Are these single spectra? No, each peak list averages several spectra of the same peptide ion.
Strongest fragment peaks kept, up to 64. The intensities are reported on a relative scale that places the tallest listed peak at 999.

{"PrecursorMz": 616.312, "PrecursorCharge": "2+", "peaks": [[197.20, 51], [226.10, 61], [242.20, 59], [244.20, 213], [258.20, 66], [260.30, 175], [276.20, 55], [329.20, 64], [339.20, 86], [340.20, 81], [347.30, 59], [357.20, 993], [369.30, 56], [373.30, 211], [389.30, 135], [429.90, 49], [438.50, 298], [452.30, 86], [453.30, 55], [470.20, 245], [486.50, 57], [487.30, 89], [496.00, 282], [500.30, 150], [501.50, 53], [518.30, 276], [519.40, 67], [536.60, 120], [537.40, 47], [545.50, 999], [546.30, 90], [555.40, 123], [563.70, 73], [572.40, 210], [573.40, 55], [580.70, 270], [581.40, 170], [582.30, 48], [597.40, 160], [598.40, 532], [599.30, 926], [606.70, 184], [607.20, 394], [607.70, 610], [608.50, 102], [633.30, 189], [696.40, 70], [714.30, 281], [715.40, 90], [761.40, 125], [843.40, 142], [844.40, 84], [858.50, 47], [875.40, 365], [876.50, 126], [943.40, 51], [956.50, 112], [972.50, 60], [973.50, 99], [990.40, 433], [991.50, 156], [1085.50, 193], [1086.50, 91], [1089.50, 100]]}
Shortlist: {"AAVDNKDELEK": "very strong, 99%"}
Modified residues: none
Elemental formula: C51H86N14O21
Matched intensity: 67%
Bond coverage: 10 of 10
Protein: Receptor-type tyrosine-protein phosphatase N2 (Ptprn2, Q63475)
Protein's organism: Rattus norvegicus
Ion assignments: 242.20 [b3], 258.20 [y2-H2O], 276.20 [y2], 329.20 [a4], 339.20 [b4-H2O], 357.20 [b4], 389.30 [y3], 438.50 [y7++], 496.00 [y8++], 500.30 [y4-H2O], 518.30 [y4], 519.40 [y4 M+1], 545.50 [y9++], 580.70 [y10++], 599.30 [b6], 607.70 [precursor-H2O++], 633.30 [y5], 696.40 [b7-H2O], 714.30 [b7], 715.40 [b7 M+1], 761.40 [y6], 843.40 [b8], 844.40 [b8 M+1], 858.50 [y7-NH3], 875.40 [y7], 876.50 [y7 M+1], 956.50 [b9], 972.50 [y8-H2O], 990.40 [y8], 991.50 [y8 M+1], 1085.50 [b10], 1086.50 [b10 M+1], 1089.50 [y9]

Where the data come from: Sample species: Rattus norvegicus. MS2 fragmentation method: CID. Low-resolution MS/MS; allow 0.5 m/z on fragment masses.